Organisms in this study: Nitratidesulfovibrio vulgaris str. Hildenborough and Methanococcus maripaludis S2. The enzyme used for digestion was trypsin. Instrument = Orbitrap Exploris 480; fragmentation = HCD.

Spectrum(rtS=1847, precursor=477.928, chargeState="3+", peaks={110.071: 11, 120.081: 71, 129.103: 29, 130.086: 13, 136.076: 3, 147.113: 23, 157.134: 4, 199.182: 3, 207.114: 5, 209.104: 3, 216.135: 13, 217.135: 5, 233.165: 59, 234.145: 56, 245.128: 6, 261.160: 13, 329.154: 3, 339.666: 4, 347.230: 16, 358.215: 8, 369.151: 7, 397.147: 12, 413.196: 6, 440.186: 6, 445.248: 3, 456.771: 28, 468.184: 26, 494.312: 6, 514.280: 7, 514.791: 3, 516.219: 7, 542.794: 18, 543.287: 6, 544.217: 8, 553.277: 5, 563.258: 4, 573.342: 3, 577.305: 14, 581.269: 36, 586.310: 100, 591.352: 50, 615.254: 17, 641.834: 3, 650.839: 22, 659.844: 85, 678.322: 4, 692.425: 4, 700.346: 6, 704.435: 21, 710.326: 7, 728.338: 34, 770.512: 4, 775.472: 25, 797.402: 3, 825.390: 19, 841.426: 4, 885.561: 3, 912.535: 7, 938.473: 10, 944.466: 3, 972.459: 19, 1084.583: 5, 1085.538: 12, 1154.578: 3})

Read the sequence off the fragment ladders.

The precursor m/z of 477.928 at charge 3+ translates to a neutral mass of 1430.762 Da.

Starting from water plus a proton (19.018), the y series reads from the C-terminus:
y1 147.113: +128.095 = K
y2 234.145: +87.032 = S
y3 347.230: +113.085 = L/I
y5 591.352: +244.122 = a mass that would fit F + P, or L/I + M
y6 704.435: +113.083 = L/I
y7 775.472: +71.037 = A
y8 912.535: +137.063 = H
y10 1084.583: +172.048 = a mass that would fit D + G
From the final y ion to the full peptide (MH+): 347.19 = an unresolved gap

b series, reading in from the N-terminus, initial value a proton (1.007):
b2 261.160: +260.153 = a mass that would fit F + L/I
b(n) 728.338: +467.178 = an unresolved gap
b(n) 841.426: +113.088 = L/I
b(n) 938.473: +97.047 = P
b(n) 1085.538: +147.065 = F
Taking water and the last b ion from MH+ leaves 328.22 = an unresolved gap

Joining the ladders at b 261.160 and y 1084.583: 87.03 = S

What the steps support is [260.153]S[172.048]HALPFLSK; they leave the rest open. Each L may be isoleucine.

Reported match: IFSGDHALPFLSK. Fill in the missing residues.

IF weighs 260.152, for the gap of 260.153.
GD weighs 172.048, for the gap of 172.048.
The whole peptide comes to 1430.756 Da, against 1430.762 measured.

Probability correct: 99%
Assignments: {"110.071": "Imm-H", "120.081": "Imm-F", "129.103": "y1-H2O", "130.086": "y1-NH3", "147.113": "y1", "209.104": "internal-HA", "216.135": "y2-H2O", "217.135": "internal-PF-CO", "233.165": "a2", "234.145": "y2", "245.128": "internal-PF", "261.160": "b2", "329.154": "b6^2+", "347.230": "y3", "358.215": "internal-LPF", "397.147": "internal-SGDH", "445.248": "internal-PFLS", "456.771": "y8^2+", "514.280": "y9^2+", "542.794": "y10^2+", "573.342": "y5-H2O", "577.305": "y11-H2O^2+", "586.310": "y11^2+", "591.352": "y5", "650.839": "y12-H2O^2+", "659.844": "y12^2+", "700.346": "a7", "704.435": "y6", "710.326": "b7-H2O", "728.338": "b7", "775.472": "y7", "841.426": "b8", "912.535": "y8", "938.473": "b9", "1084.583": "y10", "1085.538": "b10", "1154.578": "y11-NH3"}